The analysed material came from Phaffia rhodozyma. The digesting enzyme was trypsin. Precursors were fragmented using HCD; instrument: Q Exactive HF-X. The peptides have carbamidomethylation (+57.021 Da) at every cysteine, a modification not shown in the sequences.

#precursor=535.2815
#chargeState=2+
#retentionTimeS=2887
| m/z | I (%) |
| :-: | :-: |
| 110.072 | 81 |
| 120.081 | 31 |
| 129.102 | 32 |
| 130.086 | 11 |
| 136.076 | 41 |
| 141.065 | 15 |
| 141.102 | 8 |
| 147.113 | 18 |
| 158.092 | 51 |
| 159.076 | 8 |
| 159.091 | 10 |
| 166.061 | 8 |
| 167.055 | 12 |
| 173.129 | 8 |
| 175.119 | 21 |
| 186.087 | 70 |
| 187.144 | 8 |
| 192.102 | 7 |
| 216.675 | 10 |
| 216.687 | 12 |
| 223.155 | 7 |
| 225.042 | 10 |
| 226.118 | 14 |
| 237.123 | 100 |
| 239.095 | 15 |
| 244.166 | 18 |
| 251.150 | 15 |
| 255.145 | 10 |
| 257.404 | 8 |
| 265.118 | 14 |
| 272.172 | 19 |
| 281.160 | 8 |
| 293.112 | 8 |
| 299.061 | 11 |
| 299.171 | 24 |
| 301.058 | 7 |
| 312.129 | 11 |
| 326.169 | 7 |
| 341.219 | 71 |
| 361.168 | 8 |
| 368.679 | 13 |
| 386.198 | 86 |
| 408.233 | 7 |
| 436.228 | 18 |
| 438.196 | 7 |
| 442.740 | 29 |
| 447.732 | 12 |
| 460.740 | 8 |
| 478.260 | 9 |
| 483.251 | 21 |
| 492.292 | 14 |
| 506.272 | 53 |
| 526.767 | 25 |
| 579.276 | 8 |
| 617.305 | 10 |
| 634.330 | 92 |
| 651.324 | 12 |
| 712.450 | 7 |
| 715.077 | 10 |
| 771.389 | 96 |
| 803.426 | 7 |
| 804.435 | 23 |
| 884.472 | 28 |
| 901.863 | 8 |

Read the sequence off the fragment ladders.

The precursor's neutral mass is 1068.548 Da, given m/z 535.2815 and charge 2+.

For the y series, read from the C-terminus and start from water plus a proton (19.018):
y1 175.119: +156.101 = R
y2 272.172: +97.053 = P
y4 506.272: +234.100 = maybe A + Y, or F + S, or H + P; order not shown
y5 634.330: +128.058 = Q
y6 771.389: +137.059 = H
y7 884.472: +113.083 = L/I
How far from the last y ion to MH+? 185.08 = maybe A + N, or G + Q; order not shown

The b ladder begins at 1.007 (a proton) and is read from the N-terminus:
b2 186.087: +185.080 = maybe A + N, or G + Q; order not shown
b3 299.171: +113.084 = L/I
b4 436.228: +137.057 = H
b6 651.324: +215.096 = maybe N + T, or Q + S; order not shown
Whole peptide (MH+, less water) minus the last b ion: 400.22 = a gap of unknown composition

Given the precursor mass, the b ion at 651.324 and the y ion at 506.272 break bonds that are 87.03 apart: S
Given the precursor mass, the b ion at 651.324 and the y ion at 272.172 break bonds that are 147.07 apart: F

Result: [gap 185.080]LHQSFPR, incomplete where a mass is shown. I and L are not distinguished.

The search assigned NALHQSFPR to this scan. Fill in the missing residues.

NA accounts for the 185.080 gap (calc. 185.080).
Total: 1068.546 Da calculated, 1068.548 Da from the precursor.

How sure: high, 99%
Peak labels:
175.119 y1
272.172 y2
506.272 y4
634.330 y5
771.389 y6
386.198 y6(2+)
884.472 y7
442.740 y7(2+)
478.260 y8(2+)
186.087 b2
299.171 b3
436.228 b4
651.324 b6
255.145 y2-NH3
617.305 y5-NH3
281.160 b3-H2O
158.092 a2
408.233 a4
526.767 p-NH3(2+)
223.155 int(LH-CO)
251.150 int(LH)
110.072 imm(H)
120.081 imm(F)